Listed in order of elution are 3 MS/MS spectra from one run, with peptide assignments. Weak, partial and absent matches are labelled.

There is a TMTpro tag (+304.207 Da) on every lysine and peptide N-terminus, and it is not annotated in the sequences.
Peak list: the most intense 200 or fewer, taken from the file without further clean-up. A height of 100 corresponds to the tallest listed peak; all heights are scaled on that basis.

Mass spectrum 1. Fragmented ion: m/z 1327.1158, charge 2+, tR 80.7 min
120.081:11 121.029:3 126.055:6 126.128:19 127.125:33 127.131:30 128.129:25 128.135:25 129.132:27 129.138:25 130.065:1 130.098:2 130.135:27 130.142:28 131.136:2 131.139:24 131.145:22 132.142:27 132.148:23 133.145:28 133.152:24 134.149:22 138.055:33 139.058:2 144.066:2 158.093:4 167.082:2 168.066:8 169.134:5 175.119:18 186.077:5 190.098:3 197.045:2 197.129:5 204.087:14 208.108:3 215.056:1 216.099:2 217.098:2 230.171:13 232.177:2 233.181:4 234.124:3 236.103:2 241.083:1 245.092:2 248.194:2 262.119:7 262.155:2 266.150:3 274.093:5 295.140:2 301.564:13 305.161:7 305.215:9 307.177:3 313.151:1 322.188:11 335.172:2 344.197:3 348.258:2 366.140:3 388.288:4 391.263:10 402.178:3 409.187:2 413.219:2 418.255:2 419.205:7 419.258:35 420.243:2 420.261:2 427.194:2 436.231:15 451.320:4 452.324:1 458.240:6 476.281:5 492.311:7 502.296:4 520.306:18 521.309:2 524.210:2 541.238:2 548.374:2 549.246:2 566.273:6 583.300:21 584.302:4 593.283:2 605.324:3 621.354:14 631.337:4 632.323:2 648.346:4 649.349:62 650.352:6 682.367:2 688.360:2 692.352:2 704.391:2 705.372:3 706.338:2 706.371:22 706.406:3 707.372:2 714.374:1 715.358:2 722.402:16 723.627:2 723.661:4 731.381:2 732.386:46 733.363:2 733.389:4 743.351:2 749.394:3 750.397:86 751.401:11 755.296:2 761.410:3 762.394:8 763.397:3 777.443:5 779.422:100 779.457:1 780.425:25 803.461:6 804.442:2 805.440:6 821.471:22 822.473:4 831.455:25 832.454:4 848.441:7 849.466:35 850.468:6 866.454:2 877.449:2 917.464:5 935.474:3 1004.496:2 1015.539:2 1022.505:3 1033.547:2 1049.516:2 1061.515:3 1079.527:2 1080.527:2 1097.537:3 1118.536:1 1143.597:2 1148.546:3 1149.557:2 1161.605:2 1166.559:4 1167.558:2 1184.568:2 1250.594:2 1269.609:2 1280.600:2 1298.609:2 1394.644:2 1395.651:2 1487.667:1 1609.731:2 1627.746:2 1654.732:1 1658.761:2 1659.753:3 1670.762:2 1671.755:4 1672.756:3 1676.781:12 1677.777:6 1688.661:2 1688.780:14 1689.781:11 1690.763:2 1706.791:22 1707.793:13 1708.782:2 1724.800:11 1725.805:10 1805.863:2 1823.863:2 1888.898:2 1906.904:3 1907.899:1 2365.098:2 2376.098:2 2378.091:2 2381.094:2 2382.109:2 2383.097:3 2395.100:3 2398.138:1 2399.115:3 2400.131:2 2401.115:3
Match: NTETVPSQNNSGSSS(ph)PVFNFR, 45%; or NTETVPSQNNS(ph)GSSSPVFNFR, 30%; or NTETVPS(ph)QNNSGSSSPVFNFR, 10%; or NTETVPSQNNSGSS(ph)SPVFNFR, 10%
Same sequence; the site is what is uncertain.
Labelled peaks for the leading candidate: F immonium at 120.081, reporter at 126.128, reporter at 127.125, reporter at 127.131, reporter at 128.129, reporter at 128.135, reporter at 129.132, reporter at 129.138, reporter at 130.135, reporter at 130.142, reporter at 131.136, reporter at 131.139, reporter at 131.145, reporter at 132.142, reporter at 132.148, reporter at 133.145, reporter at 133.152, reporter at 134.149, y1-NH3 at 158.093, int(VP-CO) at 169.134, y1 at 175.119, int(VP) at 197.129, int(SQ) at 216.099, int(FN-CO) at 234.124, int(FN) at 262.119, int(PSQ-H2O) at 295.140, y2-NH3 at 305.161, whole tag at 305.215, int(PSQ) at 313.151, y2 at 322.188, int(PVF) at 344.197, a1 at 391.263, int(FNF) at 409.187, y3-NH3 at 419.205, b1 at 419.258, b1 iso1 at 420.261, int(PSQN) at 427.194, y3 at 436.231, int(PVFN) at 458.240, a2 at 492.311, b2-H2O at 502.296, b2 at 520.306, b2 iso1 at 521.309, int(PSQNN) at 541.238, y4-NH3 at 566.273, y4 at 583.300, y4 iso1 at 584.302, a3 at 621.354, b3-H2O at 631.337, b3-NH3 at 632.323, b3 at 649.349, b3 iso1 at 650.352, y5 at 682.367, a4 at 722.402, b4-H2O at 732.386, b4-H2O iso1 at 733.389, b4 at 750.397, b4 iso1 at 751.401, y6-NH3 at 762.394, y6-NH3 iso1 at 763.397, y6 at 779.422, y6 iso1 at 780.425, a5 at 821.471, a5 iso1 at 822.473, b5-H2O at 831.455, b5-H2O iso1 at 832.454, y7-H3PO4 at 848.441, b5 at 849.466, b5 iso1 at 850.468, y8-H3PO4 at 935.474, b7-H2O at 1015.539, y9-H3PO4 at 1022.505, b7 at 1033.547, y10-H3PO4 at 1079.527, y10-H3PO4 iso1 at 1080.527, b8-H2O at 1143.597, b8 at 1161.605, y11-H3PO4 at 1166.559, y11-H3PO4 iso1 at 1167.558, y12-H3PO4 at 1280.600, y13-H3PO4 at 1394.644, y13-H3PO4 iso1 at 1395.651, y15-H3PO4 at 1609.731, y16-H3PO4 at 1706.791, y16-H3PO4 iso1 at 1707.793, y16-H3PO4 iso2 at 1708.782, y17-H3PO4 at 1805.863, y18-H3PO4 at 1906.904, y18-H3PO4 iso1 at 1907.899

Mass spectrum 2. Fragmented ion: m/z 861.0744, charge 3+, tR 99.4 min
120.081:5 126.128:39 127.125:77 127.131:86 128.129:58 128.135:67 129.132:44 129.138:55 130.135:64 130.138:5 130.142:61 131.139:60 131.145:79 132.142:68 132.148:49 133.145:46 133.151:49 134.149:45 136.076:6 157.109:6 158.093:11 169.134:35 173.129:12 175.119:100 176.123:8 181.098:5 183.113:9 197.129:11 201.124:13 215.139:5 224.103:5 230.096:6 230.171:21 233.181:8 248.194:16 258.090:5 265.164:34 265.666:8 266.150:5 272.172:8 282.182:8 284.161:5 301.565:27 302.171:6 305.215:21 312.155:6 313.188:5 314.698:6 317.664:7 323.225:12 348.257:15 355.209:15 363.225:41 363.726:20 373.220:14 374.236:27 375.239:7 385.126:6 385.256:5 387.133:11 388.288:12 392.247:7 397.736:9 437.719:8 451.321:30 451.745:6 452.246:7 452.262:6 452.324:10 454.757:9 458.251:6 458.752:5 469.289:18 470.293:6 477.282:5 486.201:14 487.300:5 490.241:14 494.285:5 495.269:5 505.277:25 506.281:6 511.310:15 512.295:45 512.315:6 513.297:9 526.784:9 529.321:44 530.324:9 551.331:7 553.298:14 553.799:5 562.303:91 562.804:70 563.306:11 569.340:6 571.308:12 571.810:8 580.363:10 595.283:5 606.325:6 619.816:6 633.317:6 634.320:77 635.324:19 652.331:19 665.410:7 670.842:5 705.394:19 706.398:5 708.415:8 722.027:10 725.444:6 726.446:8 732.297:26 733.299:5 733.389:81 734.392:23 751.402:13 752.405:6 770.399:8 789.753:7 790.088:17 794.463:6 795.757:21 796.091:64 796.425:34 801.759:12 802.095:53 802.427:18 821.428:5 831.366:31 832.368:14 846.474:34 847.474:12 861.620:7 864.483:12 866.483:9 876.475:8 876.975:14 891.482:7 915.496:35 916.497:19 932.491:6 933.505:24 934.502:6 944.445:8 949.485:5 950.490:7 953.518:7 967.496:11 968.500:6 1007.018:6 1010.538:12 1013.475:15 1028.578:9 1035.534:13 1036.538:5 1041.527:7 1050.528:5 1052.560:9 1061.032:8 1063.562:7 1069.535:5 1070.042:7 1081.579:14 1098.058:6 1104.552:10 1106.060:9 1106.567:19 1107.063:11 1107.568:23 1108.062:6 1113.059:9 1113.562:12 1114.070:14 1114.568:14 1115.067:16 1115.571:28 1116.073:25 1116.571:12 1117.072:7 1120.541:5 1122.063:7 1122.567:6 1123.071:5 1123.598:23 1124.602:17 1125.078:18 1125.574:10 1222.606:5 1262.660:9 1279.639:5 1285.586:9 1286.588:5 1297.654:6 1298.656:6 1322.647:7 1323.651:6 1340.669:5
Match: S(ph)MEVLSITDAGSGGS(ph)PVPTRR, 98%
Labelled peaks: reporter at 126.128, reporter at 127.125, reporter at 127.131, reporter at 128.129, reporter at 128.135, reporter at 129.132, reporter at 129.138, reporter at 130.135, reporter at 130.138, reporter at 130.142, reporter at 131.139, reporter at 131.145, reporter at 132.142, reporter at 132.148, reporter at 133.145, reporter at 133.151, reporter at 134.149, y1-H2O at 157.109, y1-NH3 at 158.093, int(PV-CO) at 169.134, int(LS-CO) at 173.129, y1 at 175.119, y1 iso1 at 176.123, int(LS-H2O) at 183.113, int(PV) at 197.129, int(LS) at 201.124, int(IT) at 215.139, y4^2+ at 265.164, y4^2+ iso1 at 265.666, int(SIT-H2O) at 284.161, int(SIT) at 302.171, whole tag at 305.215, y5^2+ at 314.698, int(PTR) at 355.209, y6^2+ at 363.225, y6^2+ iso1 at 363.726, y7-H3PO4^2+ at 397.736, y7-H2O^2+ at 437.719, y9-H3PO4^2+ at 454.757, b2-H3PO4 at 505.277, b2-H3PO4 iso1 at 506.281, y4-H2O at 511.310, y4-NH3 at 512.295, y4-H2O iso1 at 512.315, y4-NH3 iso1 at 513.297, y11-H3PO4^2+ at 526.784, y4 at 529.321, y4 iso1 at 530.324, int(PVPTR) at 551.331, y12-H3PO4^2+ at 562.303, y12-H3PO4^2+ iso1 at 562.804, y12-H3PO4^2+ iso2 at 563.306, y13-H3PO4^2+ at 619.816, b3-H3PO4 at 634.320, b3-H3PO4 iso1 at 635.324, y6-NH3 at 708.415, y6 at 725.444, b3 at 732.297, b3 iso1 at 733.299, b4-H3PO4 at 733.389, b4-H3PO4 iso1 at 734.392, y16-H3PO4^2+ at 770.399, y7-H3PO4 at 794.463, b4 at 831.366, b4 iso1 at 832.368, b5-H3PO4 at 846.474, b5-H3PO4 iso1 at 847.474, y18-H3PO4^2+ at 876.475, y18-H3PO4^2+ iso1 at 876.975, b6-H3PO4 at 933.505, b6-H3PO4 iso1 at 934.502, b5 at 944.445, b6-H2O at 1013.475, y11-H3PO4 at 1052.560, y12-H3PO4 at 1123.598, y12-H3PO4 iso1 at 1124.602, b9-H3PO4 at 1262.660

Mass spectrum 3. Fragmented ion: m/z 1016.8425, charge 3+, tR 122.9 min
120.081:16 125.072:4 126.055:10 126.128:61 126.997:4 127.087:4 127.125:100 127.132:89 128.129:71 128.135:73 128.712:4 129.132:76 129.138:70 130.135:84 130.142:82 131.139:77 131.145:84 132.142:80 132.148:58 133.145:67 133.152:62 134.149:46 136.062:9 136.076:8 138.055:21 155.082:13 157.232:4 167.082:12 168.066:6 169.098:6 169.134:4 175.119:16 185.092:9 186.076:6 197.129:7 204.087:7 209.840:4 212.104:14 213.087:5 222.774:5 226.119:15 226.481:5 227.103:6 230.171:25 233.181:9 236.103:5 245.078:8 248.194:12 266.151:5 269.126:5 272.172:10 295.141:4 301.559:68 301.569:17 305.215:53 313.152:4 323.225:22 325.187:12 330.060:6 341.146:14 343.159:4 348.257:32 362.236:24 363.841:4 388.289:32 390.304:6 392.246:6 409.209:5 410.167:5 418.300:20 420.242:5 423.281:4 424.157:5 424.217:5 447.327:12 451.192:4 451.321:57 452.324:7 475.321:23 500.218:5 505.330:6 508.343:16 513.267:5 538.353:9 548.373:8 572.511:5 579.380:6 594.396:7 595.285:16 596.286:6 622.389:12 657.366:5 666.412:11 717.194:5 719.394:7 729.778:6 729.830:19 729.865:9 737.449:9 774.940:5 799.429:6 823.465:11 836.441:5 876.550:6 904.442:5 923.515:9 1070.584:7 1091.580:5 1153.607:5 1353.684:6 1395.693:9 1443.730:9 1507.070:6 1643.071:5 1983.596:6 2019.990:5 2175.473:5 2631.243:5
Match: GLFGGSGQT(ph)FDREELFGEASAGK, 70%; or GLFGGS(ph)GQTFDREELFGEASAGK, 25%
Same sequence; the site is what is uncertain.
Labelled peaks for the leading candidate: F immonium at 120.081, reporter at 126.128, reporter at 127.125, reporter at 127.132, reporter at 128.129, reporter at 128.135, reporter at 129.132, reporter at 129.138, reporter at 130.135, reporter at 130.142, reporter at 131.139, reporter at 131.145, reporter at 132.142, reporter at 132.148, reporter at 133.145, reporter at 133.152, reporter at 134.149, whole tag at 305.215, b1 at 362.236, a2 at 447.327, y1 at 451.321, y1 iso1 at 452.324, b2 at 475.321, y2 at 508.343, y3 at 579.380, a3 at 594.396, b3 at 622.389, y4 at 666.412, y5 at 737.449, y12^2+ at 799.429, b6 at 823.465, y7 at 923.515, y8 at 1070.584, b9-H3PO4 at 1091.580, b11-H3PO4 at 1353.684

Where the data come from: Sample source (organism): Mus musculus. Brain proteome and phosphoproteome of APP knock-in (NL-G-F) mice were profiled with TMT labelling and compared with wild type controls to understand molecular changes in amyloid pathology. Sample conditions: material: brain. Protein digestion was performed with trypsin. Acquisition: HCD on Q Exactive HF.